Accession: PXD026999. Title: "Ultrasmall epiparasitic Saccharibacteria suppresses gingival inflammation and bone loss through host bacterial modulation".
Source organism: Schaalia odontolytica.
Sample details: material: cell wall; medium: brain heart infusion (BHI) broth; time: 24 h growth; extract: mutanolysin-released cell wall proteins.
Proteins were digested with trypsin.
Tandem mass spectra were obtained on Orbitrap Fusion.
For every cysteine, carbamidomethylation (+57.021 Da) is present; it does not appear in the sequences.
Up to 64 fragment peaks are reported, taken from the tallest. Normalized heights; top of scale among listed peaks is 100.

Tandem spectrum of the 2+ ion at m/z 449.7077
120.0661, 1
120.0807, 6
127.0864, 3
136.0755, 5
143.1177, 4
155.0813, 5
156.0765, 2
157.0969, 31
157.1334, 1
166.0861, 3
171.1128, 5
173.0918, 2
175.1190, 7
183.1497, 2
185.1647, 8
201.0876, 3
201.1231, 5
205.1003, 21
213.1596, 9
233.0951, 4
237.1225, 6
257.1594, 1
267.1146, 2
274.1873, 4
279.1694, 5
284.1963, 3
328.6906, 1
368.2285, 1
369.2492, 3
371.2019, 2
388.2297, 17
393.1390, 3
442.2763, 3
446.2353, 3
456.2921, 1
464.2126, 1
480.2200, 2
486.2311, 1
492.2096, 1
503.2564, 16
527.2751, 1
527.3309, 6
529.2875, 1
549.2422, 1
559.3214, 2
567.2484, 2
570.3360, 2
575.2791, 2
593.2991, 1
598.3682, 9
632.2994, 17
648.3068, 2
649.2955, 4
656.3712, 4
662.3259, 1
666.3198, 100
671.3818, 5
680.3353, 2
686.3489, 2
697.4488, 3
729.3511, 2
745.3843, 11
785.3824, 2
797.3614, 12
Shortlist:
1. TMYDNVR | confident
Modified residues: none; Elemental formula: C37H59N11O13S; Calculated mass: 897.4015 Da; Error: -0.7 ppm; Intensity explained: 51%; Bond coverage: 6 of 6; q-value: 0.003; From protein: Threonine--tRNA ligase (thrS, A0A0V8RQW8); Organism: Schaalia odontolytica; Observed mass: 897.401 Da; Order not fixed by the main ion series: none
Assignments: y(1) at 175.12 | y(2) at 274.19 | y(3) at 388.23 | y(4) at 503.26 | y(5) at 666.32 | y(6) at 797.36 | b(2) at 233.10 | y(2)-NH3 at 257.16 | y(3)-NH3 at 371.20 | y(4)-NH3 at 486.23 | y(5)-H2O at 648.31 | y(5)-NH3 at 649.30 | a(2) at 205.10 | int. YDN at 393.14 | int. YDNV at 492.21 | immonium Y at 136.08